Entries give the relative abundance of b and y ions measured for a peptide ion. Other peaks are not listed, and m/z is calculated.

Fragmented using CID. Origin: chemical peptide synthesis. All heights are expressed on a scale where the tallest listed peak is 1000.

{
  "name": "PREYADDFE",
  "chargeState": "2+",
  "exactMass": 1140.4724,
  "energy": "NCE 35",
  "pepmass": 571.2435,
  "peak_list": [[254.16,50,"b2+"],[295.13,320,"y2+"],[366.67,30,"b6++"],[383.20,60,"b3+"],[410.16,80,"y3+"],[424.18,370,"b7++"],[497.72,820,"b8++"],[522.72,30,"y8++"],[525.18,80,"y4+"],[546.27,150,"b4+"],[596.22,40,"y5+"],[617.30,220,"b5+"],[732.33,410,"b6+"],[759.28,30,"y6+"],[847.36,1000,"b7+"],[888.33,20,"y7+"],[994.43,690,"b8+"]]
}

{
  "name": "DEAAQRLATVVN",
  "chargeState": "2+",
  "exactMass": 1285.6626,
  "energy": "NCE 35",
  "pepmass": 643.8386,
  "peak_list": [[232.13,40,"y2+"],[245.08,10,"b2+"],[316.11,10,"b3+"],[331.20,20,"y3+"],[387.15,20,"b4+"],[432.25,60,"y4+"],[478.74,50,"b9++"],[486.29,30,"y9++"],[503.28,20,"y5+"],[515.21,20,"b5+"],[521.80,30,"y10++"],[528.28,600,"b10++"],[577.81,1000,"b11++"],[586.33,40,"y11++"],[616.37,40,"y6+"],[671.31,30,"b6+"],[772.47,20,"y7+"],[784.39,70,"b7+"],[855.43,260,"b8+"],[900.53,20,"y8+"],[956.48,100,"b9+"],[1042.60,10,"y10+"],[1055.55,240,"b10+"],[1154.62,20,"b11+"]]
}

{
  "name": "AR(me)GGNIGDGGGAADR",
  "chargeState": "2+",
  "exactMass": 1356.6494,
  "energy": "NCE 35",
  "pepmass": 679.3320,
  "peak_list": [[242.16,10,"b2+"],[432.22,10,"y4+"],[470.25,20,"b5+"],[489.24,20,"y5+"],[546.26,20,"y6+"],[583.33,30,"b6+"],[603.28,1000,"y7+"],[640.35,30,"b7+"],[643.81,20,"y14++"],[718.31,20,"y8+"],[755.38,950,"b8+"],[775.33,90,"y9+"],[812.40,20,"b9+"],[869.42,20,"b10+"],[888.42,30,"y10+"],[926.44,30,"b11+"],[997.48,30,"b12+"],[1059.48,20,"y12+"],[1068.52,30,"b13+"],[1116.50,110,"y13+"],[1183.55,290,"b14+"]]
}

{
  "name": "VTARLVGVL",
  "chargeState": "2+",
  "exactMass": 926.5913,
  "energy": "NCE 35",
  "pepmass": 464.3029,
  "peak_list": [[132.10,30,"y1+"],[201.12,70,"b2+"],[231.17,50,"y2+"],[288.19,170,"y3+"],[320.71,10,"b6++"],[349.22,120,"b7++"],[387.26,70,"y4+"],[398.76,1000,"b8++"],[414.77,20,"y8++"],[428.26,40,"b4+"],[500.34,20,"y5+"],[541.35,100,"b5+"],[640.41,610,"b6+"],[656.45,30,"y6+"],[697.44,330,"b7+"],[727.48,230,"y7+"],[796.50,730,"b8+"],[828.53,40,"y8+"]]
}

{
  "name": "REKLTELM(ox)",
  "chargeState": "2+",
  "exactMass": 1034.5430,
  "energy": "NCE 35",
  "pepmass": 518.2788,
  "peak_list": [[166.05,312,"y1+"],[279.14,375,"y2+"],[286.15,62,"b2+"],[379.21,62,"b6++"],[408.18,31,"y3+"],[414.25,156,"b3+"],[435.76,594,"b7++"],[509.23,1000,"y4+"],[527.33,188,"b4+"],[622.31,31,"y5+"],[628.38,188,"b5+"],[750.41,31,"y6+"],[757.42,531,"b6+"],[870.50,719,"b7+"]]
}

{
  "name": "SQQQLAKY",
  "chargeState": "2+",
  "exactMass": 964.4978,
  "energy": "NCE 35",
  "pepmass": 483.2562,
  "peak_list": [[182.08,330,"y1+"],[216.10,250,"b2+"],[310.18,600,"y2+"],[311.68,90,"y5++"],[344.16,70,"b3+"],[375.71,40,"y6++"],[381.21,540,"y3+"],[392.72,170,"b7++"],[439.74,40,"y7++"],[472.22,100,"b4+"],[494.30,130,"y4+"],[585.30,270,"b5+"],[622.36,190,"y5+"],[656.34,1000,"b6+"],[750.41,530,"y6+"],[784.43,420,"b7+"]]
}

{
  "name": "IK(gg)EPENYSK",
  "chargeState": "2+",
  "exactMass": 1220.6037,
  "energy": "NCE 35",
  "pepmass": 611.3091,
  "peak_list": [[234.14,40,"y2+"],[320.65,10,"y5++"],[356.23,260,"b2+"],[397.21,60,"y3+"],[485.27,560,"b3+"],[494.74,30,"b7++"],[511.25,130,"y4+"],[538.26,20,"b8++"],[554.77,690,"y8++"],[640.29,20,"y5+"],[711.37,60,"b5+"],[737.35,990,"y6+"],[825.41,50,"b6+"],[866.39,1000,"y7+"],[988.47,90,"b7+"],[1075.51,60,"b8+"],[1108.53,20,"y8+"]]
}

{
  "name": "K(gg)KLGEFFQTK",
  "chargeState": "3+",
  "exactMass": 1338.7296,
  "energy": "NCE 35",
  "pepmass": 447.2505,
  "peak_list": [[335.70,60,"b5++"],[376.22,10,"y3+"],[409.23,250,"b6++"],[428.71,1000,"y7++"],[523.29,50,"y4+"],[549.30,20,"y9++"],[670.39,50,"b5+"]]
}

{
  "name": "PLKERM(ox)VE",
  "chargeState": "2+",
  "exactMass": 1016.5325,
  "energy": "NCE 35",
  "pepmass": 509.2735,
  "peak_list": [[211.14,146,"b2+"],[339.24,73,"b3+"],[386.21,98,"b6++"],[404.21,512,"y6++"],[435.75,1000,"b7++"],[460.75,268,"y7++"],[468.28,293,"b4+"],[550.27,146,"y4+"],[624.38,49,"b5+"],[679.31,317,"y5+"],[771.42,49,"b6+"],[807.40,585,"y6+"],[870.49,24,"b7+"],[920.49,73,"y7+"]]
}

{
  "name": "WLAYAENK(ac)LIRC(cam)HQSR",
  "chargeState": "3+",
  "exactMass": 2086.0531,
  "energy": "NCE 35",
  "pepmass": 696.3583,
  "peak_list": [[300.17,50,"b2+"],[371.21,60,"b3+"],[390.21,20,"y3+"],[422.20,20,"y6++"],[478.75,20,"y7++"],[509.75,10,"b8++"],[527.27,10,"y4+"],[534.27,20,"b4+"],[535.29,30,"y8++"],[566.30,60,"b9++"],[605.31,20,"b5+"],[620.34,10,"y9++"],[622.84,30,"b10++"],[677.36,100,"y10++"],[687.30,310,"y5+"],[741.88,110,"y11++"],[777.40,250,"y12++"],[780.90,30,"b12++"],[849.43,50,"b13++"],[858.93,350,"y13++"],[894.45,1000,"y14++"],[913.46,30,"b14++"],[950.99,80,"y15++"],[956.48,20,"y7+"],[1018.50,10,"b8+"],[1131.58,10,"b9+"],[1244.67,20,"b10+"]]
}

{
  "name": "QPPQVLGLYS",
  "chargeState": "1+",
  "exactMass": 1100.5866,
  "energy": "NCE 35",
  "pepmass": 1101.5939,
  "peak_list": [[323.17,29,"b3+"],[550.30,29,"b5+"],[552.30,147,"y5+"],[651.37,88,"y6+"],[663.38,177,"b6+"],[720.40,59,"b7+"],[833.49,735,"b8+"],[876.48,735,"y8+"],[973.54,177,"y9+"],[996.55,1000,"b9+"]]
}

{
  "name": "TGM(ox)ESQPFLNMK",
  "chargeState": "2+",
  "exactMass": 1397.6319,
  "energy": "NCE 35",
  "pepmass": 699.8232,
  "peak_list": [[278.15,50,"y2+"],[306.11,30,"b3+"],[375.20,40,"y6++"],[392.20,190,"y3+"],[435.15,80,"b4+"],[439.23,10,"y7++"],[505.28,110,"y4+"],[522.19,50,"b5+"],[620.79,210,"y10++"],[649.30,30,"y11++"],[650.24,330,"b6+"],[652.35,40,"y5+"],[747.30,20,"b7+"],[749.40,1000,"y6+"],[877.46,110,"y7+"],[894.37,60,"b8+"],[964.49,230,"y8+"],[1007.45,170,"b9+"],[1093.53,140,"y9+"],[1121.49,70,"b10+"],[1252.53,50,"b11+"]]
}